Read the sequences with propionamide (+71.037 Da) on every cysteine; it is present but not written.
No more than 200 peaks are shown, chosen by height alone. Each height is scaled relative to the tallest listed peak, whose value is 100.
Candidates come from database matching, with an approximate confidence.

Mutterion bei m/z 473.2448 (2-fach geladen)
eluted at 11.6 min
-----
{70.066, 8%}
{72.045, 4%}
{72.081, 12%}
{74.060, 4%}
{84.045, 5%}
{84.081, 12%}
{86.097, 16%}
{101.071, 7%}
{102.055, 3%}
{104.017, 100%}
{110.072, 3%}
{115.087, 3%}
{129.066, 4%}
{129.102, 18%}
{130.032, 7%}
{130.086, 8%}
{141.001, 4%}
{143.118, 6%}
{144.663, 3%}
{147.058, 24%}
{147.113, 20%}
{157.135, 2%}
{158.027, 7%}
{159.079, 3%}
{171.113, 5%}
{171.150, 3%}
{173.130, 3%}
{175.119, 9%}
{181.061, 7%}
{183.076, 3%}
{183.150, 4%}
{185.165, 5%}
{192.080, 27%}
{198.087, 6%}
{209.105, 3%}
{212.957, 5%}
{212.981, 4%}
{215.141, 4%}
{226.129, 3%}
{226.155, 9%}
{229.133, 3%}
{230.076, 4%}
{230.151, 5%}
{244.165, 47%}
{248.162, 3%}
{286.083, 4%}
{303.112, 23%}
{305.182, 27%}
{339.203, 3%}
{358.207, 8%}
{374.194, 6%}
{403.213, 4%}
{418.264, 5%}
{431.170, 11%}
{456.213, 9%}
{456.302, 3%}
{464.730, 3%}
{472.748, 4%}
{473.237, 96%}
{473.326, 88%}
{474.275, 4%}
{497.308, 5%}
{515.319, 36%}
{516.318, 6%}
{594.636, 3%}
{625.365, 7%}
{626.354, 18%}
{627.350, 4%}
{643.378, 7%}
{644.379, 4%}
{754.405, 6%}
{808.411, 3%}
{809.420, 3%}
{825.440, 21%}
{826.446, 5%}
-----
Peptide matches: {"CQQPIGTK": "very strong"}
PTMs: only the fixed ones
Calculated monoisotopic mass: 944.4750 Da
Precursor error: +0.1 ppm
Cleavages seen: 6 of 7
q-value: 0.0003
From protein: Four and a half LIM domains protein 2 (FHL2, Q2KI95)
Species: Bos taurus
Neutral mass: 944.475 Da
Stretches of unproven order: C1-Q2
What each peak is: 70.066 (imm(P)), 74.060 (imm(T)), 84.045 (imm(Q-NH3)), 84.081 (imm(K-NH3)), 86.097 (imm(L/I)), 101.071 (imm(Q)), 129.102 (y1-H2O), 130.086 (y1-NH3), 147.058 (a1), 147.113 (y1), 230.151 (y2-H2O), 248.162 (y2), 286.083 (b2-NH3), 303.112 (b2), 305.182 (y3), 339.203 (int. QPI), 418.264 (y4), 431.170 (b3), 464.730 (precursor-NH3++), 497.308 (y5-H2O), 515.319 (y5), 516.318 (y5 iso1), 625.365 (y6-H2O), 626.354 (y6-NH3), 643.378 (y6), 644.379 (y6 iso1), 754.405 (y7-NH3)

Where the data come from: This one is from Bos taurus. Conditions of this sample: strain: German Holstein; material: kidney cortex and medulla; medium: total mixed ration, 15% crude protein. Digestion: trypsin. The experiment used Q Exactive HF as its mass spectrometer.